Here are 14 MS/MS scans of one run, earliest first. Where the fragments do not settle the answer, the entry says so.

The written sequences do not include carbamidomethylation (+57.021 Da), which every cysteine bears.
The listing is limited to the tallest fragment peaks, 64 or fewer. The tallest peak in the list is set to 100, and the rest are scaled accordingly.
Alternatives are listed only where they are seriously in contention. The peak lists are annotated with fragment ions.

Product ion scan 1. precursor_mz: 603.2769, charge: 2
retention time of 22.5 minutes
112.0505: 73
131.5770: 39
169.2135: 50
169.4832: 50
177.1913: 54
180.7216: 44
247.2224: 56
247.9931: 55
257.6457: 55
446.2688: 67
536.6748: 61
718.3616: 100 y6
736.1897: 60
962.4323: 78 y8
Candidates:
  GSVDEPM[Oxidation]LADR, uncertain, 60%

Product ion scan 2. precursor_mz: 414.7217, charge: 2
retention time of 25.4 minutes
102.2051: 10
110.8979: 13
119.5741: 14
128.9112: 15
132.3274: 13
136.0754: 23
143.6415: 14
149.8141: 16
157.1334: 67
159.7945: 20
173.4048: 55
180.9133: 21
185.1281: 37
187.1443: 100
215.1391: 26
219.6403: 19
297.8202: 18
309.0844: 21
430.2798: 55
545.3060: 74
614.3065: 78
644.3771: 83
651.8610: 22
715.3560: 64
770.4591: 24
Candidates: unknown

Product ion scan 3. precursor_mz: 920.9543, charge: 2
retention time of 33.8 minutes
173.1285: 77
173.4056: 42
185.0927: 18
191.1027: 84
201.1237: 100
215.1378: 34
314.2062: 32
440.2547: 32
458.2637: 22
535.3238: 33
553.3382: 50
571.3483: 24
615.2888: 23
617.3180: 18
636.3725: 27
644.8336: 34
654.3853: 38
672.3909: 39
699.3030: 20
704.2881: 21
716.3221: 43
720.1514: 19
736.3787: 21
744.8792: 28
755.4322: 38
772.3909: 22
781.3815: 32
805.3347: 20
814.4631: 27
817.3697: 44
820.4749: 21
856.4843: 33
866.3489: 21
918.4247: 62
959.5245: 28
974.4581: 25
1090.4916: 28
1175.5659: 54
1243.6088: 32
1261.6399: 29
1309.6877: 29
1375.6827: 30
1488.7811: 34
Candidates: unassigned

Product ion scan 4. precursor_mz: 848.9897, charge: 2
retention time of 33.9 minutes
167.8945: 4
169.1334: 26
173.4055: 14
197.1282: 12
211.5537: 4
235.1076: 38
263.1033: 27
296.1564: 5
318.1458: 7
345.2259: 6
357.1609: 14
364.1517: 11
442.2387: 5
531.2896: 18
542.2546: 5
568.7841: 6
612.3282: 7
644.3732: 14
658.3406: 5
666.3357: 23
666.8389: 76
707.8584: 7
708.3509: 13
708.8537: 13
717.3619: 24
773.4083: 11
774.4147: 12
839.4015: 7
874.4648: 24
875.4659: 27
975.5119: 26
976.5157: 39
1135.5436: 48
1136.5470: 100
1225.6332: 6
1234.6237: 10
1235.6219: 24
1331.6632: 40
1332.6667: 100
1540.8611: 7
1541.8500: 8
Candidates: no peptide assigned
A peptide near this m/z would explain some peaks: DFTPVCTTELGEVAR/2 at m/z 847.91, with b2 263.10, y3 345.23, b3 364.15, y5 531.29, y6 644.37, y8 874.46, y9 975.51, y10 1135.54, y12 1331.66

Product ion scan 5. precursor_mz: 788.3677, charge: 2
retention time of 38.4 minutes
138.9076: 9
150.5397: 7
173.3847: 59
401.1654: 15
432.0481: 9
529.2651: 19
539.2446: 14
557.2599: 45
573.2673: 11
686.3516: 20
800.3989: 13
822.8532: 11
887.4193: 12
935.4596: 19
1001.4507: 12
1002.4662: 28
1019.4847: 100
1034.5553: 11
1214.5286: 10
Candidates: no reliable match

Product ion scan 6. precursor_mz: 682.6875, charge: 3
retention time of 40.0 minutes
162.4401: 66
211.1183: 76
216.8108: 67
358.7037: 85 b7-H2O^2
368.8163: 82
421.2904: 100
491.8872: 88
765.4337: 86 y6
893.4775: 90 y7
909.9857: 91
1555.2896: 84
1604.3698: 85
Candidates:
  LHVIVGDSNMSQWATFLK, uncertain, 45%

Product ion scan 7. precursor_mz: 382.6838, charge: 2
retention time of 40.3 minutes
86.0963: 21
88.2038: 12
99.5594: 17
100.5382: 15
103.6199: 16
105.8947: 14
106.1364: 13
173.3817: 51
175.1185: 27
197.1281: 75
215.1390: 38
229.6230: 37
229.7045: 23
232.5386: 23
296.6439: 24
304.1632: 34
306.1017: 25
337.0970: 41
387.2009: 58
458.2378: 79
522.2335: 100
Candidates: unidentified

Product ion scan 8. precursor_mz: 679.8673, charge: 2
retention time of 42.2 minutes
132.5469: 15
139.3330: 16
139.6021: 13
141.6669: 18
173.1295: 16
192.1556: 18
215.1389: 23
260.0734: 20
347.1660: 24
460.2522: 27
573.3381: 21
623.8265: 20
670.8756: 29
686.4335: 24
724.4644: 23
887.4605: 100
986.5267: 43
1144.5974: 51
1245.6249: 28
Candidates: no confident match

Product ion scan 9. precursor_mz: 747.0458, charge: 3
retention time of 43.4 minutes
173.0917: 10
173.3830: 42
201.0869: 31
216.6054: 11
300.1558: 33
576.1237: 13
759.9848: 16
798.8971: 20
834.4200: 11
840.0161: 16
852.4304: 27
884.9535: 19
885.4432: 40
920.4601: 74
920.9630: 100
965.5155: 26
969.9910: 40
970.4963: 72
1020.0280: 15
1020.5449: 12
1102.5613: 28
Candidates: no reliable match

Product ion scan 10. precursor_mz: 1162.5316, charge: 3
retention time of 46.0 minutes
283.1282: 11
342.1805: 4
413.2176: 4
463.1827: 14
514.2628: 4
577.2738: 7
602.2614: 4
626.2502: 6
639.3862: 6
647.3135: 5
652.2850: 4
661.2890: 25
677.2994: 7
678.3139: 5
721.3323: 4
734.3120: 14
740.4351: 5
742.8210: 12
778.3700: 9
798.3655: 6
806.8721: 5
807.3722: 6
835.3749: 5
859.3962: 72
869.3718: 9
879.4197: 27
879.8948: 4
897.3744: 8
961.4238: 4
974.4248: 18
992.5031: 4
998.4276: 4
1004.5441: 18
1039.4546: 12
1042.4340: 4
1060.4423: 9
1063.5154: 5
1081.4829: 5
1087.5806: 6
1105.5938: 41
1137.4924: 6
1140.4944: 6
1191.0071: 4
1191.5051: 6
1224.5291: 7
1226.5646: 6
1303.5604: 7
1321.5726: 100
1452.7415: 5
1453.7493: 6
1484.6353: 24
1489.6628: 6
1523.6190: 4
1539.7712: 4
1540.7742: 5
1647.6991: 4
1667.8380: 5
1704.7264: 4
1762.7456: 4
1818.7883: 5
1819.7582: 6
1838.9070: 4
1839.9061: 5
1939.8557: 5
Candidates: no peptide assigned

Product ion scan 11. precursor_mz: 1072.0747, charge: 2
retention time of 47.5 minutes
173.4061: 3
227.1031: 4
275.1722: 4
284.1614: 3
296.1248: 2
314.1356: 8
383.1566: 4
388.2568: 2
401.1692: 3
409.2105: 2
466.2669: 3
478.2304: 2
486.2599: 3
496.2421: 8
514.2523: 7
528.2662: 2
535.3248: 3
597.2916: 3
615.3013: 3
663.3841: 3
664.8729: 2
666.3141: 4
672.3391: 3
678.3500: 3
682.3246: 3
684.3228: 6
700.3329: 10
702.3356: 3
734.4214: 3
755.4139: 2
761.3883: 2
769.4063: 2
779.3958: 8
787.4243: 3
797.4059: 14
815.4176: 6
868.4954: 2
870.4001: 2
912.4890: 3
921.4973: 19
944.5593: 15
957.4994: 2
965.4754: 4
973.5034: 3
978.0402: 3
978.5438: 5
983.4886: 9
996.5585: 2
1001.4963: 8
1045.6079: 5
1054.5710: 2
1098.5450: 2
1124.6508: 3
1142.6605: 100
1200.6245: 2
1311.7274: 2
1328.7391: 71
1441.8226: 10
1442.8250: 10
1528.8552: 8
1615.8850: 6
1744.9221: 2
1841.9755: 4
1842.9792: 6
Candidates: no reliable match

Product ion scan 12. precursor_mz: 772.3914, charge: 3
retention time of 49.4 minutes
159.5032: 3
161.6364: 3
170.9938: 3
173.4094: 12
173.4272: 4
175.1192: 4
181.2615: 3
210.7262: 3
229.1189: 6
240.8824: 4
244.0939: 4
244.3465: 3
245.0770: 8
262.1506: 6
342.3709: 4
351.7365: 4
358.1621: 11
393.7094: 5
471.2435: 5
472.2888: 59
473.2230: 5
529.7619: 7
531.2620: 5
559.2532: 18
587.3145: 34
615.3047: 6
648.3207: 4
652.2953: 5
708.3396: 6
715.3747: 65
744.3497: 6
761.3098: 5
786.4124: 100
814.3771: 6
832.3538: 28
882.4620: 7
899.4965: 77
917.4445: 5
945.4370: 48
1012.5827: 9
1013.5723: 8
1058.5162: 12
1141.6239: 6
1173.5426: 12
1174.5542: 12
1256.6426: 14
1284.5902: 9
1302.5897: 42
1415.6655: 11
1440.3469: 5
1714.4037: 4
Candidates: not identified
A peptide near this m/z would explain some peaks: MADQISDAILDEILAQDPISR/3 at m/z 772.06, with y1 175.12, y2 262.15, y4 472.29, b5 559.25, y5 587.31, y6 715.37, b7 761.31, y7 786.41, b8 832.35, y8 899.50, b9 945.44, y9 1012.58, b10 1058.52, y10 1141.62, b11 1173.54, y11 1256.64, b12 1302.59, b13 1415.67

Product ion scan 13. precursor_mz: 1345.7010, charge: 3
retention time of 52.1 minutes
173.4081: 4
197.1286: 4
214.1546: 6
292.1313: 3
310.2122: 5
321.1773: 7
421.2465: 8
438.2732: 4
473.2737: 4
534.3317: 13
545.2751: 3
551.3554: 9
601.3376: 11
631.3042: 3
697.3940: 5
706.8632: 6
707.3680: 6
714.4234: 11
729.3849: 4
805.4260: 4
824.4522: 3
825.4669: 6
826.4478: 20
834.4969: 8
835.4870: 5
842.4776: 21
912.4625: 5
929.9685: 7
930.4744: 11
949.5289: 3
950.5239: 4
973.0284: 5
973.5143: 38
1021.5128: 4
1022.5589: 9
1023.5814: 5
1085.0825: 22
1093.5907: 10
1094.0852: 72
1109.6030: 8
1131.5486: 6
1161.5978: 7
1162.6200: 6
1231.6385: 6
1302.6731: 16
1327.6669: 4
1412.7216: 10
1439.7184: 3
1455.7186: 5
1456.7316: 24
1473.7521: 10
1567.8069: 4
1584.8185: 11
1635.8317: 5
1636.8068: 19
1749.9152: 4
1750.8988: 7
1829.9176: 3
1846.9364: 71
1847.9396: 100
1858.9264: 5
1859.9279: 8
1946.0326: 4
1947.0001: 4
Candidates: no confident match

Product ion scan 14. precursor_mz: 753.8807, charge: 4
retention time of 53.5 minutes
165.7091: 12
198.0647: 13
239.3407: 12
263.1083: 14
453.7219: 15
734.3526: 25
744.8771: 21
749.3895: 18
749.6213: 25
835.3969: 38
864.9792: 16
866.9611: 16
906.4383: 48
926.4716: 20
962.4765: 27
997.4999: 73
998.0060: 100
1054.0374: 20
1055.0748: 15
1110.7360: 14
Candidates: no reliable match

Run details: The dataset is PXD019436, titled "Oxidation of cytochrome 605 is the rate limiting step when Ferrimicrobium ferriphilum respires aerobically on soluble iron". The sample was obtained from Ferrimicrobium acidiphilum DSM 19497. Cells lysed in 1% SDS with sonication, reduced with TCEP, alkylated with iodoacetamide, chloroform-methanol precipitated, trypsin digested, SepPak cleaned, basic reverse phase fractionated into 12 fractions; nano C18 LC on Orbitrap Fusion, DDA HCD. Recorded for this sample: strain: DSM 19497; material: cells. For digestion, trypsin was used. Instrument used: Orbitrap Fusion. Fragmentation used: HCD.